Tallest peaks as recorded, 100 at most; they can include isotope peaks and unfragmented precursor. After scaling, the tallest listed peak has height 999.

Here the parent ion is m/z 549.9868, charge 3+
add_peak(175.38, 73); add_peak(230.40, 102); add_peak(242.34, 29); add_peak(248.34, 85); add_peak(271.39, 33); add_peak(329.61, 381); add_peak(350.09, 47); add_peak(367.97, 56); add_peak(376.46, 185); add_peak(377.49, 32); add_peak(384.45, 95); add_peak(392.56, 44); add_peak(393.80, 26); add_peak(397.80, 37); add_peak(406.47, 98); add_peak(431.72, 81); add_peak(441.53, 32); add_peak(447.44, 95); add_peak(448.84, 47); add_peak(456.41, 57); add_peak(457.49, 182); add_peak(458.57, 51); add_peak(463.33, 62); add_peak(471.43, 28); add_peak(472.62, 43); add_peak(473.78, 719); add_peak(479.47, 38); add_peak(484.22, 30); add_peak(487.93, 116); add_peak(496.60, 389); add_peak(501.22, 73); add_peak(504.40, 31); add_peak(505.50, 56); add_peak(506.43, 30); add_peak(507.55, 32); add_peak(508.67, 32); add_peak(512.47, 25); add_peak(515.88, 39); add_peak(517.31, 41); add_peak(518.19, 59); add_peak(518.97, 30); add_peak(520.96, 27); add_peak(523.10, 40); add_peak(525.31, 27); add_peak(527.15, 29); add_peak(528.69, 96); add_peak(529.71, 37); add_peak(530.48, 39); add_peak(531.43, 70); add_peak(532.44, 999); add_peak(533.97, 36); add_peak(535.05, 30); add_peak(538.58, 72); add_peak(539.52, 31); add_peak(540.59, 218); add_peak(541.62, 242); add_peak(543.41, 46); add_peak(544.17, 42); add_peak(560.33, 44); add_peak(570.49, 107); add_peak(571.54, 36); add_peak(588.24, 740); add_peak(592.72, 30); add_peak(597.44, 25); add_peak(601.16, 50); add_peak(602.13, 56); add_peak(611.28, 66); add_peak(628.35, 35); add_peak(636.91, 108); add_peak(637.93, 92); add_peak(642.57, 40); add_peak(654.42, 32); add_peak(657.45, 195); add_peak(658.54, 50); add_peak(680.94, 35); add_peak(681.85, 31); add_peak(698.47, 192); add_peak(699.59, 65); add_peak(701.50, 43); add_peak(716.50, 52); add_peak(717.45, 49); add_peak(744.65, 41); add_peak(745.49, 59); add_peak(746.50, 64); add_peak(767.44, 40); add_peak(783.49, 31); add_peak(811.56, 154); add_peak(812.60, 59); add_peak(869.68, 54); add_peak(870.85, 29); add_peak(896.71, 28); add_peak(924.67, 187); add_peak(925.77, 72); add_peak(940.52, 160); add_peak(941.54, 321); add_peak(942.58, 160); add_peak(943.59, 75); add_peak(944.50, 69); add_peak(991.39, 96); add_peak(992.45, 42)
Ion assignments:
  329.61 y4++
  376.46 y1+
  377.49 y1+ M+1
  431.72 b5++
  447.44 y2+
  496.60 b6++
  636.91 b9++ or y9-H2O++
  657.45 y4+
  658.54 y4+ M+1
  991.39 b6+
  992.45 b6+ M+1
Best hit: K[+229.1629]NFDQEPLAK[+229.1629]
Reliability: possible
Alternative assignments: [+229.1629]-KNFDQEPLAK[+229.1629] (unlikely)
The peaks do not settle the modification site.
Observed mass: 1646.939 Da

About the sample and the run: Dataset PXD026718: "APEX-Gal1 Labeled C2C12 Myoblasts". The material is from Mus musculus. Conditions of this sample: strain: C2C12; material: myoblast cells; treatment: APEX-galectin-1 proximity labeling; extract: streptavidin enrichment of biotinylated proteins. Digestion of the proteins employed trypsin. Note that the data were acquired on Orbitrap Fusion with CID fragmentation. Fragment tolerance: 0.5 m/z.